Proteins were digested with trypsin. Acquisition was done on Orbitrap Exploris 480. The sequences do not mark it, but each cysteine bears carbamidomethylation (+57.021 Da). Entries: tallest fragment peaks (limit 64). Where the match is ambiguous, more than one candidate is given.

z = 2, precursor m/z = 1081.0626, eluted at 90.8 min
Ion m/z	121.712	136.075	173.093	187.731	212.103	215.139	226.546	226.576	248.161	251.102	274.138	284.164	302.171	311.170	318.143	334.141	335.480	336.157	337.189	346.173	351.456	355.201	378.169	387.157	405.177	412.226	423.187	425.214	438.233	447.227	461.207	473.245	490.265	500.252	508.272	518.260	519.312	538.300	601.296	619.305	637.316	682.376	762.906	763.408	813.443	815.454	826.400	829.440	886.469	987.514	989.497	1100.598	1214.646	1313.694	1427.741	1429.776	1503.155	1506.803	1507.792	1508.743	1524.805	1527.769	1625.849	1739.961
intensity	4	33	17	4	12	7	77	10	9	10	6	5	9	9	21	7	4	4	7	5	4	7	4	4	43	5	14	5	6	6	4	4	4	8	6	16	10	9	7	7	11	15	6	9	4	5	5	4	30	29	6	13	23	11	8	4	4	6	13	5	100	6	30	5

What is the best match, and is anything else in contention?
{"ATYSITPNVNLTGFYGTLTK": 0.99}

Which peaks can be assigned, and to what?
136.075: Imm-Y
173.093: b2
212.103: int(PN)
215.139: int(IT)
248.161: y2
251.102: int(YS)
302.171: int(SIT)
311.170: int(PNV)
318.143: b3-H2O
336.157: b3
405.177: b4-H2O
423.187: b4
425.214: int(PNVN)
518.260: b5-H2O
519.312: y5
538.300: int(PNVNL)
619.305: b6-H2O
637.316: b6
682.376: y6
762.906: y14^2
763.408: y14^2+i
813.443: y15^2
829.440: y7
886.469: y8
987.514: y9
1100.598: y10
1214.646: y11
1313.694: y12
1427.741: y13
1506.803: y14-H2O
1507.792: y14-NH3
1524.805: y14
1625.849: y15

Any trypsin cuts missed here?
The peptide contains none.